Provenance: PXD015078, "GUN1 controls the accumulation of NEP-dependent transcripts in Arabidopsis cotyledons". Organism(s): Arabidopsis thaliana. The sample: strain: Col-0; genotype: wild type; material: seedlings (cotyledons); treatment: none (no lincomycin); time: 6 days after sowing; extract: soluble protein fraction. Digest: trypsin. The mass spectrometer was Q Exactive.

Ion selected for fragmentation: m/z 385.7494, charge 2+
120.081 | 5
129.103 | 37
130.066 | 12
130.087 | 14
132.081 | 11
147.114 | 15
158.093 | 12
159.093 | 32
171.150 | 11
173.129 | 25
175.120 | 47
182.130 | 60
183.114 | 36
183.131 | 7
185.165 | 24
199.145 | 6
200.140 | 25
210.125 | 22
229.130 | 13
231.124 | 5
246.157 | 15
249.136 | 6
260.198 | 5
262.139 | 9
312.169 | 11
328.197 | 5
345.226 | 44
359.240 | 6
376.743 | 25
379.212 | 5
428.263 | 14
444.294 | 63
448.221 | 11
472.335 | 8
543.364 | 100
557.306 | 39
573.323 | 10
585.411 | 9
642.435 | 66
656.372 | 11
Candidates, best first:
#1 QVVVVAR, secure, 99%
Mods: none; Formula: C34H63N11O9; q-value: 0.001
Fragment matches: {"y1-NH3": 158.093, "int. VV-CO": 171.150, "y1": 175.120, "int. VV": 199.145, "a2": 200.140, "b2-H2O": 210.125, "y2-NH3": 229.130, "y2": 246.157, "y3-NH3": 328.197, "y3": 345.226, "p-H2O^2": 376.743, "y4": 444.294, "y5": 543.364, "y6": 642.435}